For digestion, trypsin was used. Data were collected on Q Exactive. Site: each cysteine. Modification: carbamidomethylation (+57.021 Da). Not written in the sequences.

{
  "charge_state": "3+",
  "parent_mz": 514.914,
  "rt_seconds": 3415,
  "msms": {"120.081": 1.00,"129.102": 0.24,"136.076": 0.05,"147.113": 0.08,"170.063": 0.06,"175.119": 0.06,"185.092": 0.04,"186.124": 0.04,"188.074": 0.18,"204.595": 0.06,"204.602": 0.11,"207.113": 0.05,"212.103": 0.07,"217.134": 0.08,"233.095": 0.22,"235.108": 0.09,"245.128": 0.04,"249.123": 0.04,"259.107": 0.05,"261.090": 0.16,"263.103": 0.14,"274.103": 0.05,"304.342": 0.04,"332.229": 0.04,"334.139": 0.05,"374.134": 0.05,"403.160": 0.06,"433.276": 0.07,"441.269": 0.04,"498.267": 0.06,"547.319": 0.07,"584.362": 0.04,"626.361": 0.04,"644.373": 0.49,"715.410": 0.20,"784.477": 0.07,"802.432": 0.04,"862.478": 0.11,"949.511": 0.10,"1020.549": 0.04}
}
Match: MEFDASFAPNTGKK, probability 99%
PTMs: none; Explained intensity: 75%; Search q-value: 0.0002; Neutral mass: 1541.720 Da
Ions assigned: 147.11 (y1+), 332.23 (y3+), 433.28 (y4+), 547.32 (y5+), 644.37 (y6+), 715.41 (y7+), 862.48 (y8+), 949.51 (y9+), 1020.55 (y10+), 261.09 (b2+), 129.10 (y1-H2O+), 626.36 (y6-H2O+), 233.10 (a2+), 186.12 (internal GK), 207.11 (internal SF-CO), 212.10 (internal PN), 235.11 (internal SF), 263.10 (internal FD), 274.10 (internal DAS), 334.14 (internal FDA), 498.27 (internal PNTGK), 120.08 (imm(F))